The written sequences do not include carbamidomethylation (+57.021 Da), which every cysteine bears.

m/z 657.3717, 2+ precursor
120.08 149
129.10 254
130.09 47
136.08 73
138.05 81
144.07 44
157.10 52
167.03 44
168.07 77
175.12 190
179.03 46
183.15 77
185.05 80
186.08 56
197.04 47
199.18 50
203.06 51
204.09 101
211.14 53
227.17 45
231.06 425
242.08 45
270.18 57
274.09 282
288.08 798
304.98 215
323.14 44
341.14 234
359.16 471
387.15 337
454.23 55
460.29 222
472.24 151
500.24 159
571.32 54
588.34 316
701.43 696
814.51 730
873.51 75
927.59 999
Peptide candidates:
1) N(deam)DGVLLLQALTR [high, 98%]
PTMs: deamidation on N1; Monoisotopic mass: 1312.7351 Da; Mass error: -4.7 ppm; Backbone bonds with an ion: 8 of 11; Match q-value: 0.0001; Observed mass: 1312.729 Da; Order taken from the database: N1-D2, A9-T11
Fragment assignments:
175.12,y1
460.29,y4
588.34,y5
701.43,y6
814.51,y7
927.59,y8
231.06,b2
288.08,b3
387.15,b4
500.24,b5
571.32,y5-NH3
203.06,a2
359.16,a4
472.24,a5
129.10,GV-CO internal
157.10,GV internal
199.18,LL-CO internal
227.17,LL internal
270.18,GVL internal

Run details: The sample material stems from Mus musculus. Sample details: material: male germ cells; fraction: fraction 3. The digest was prepared with trypsin. Recorded with HCD fragmentation (instrument: Q Exactive HF).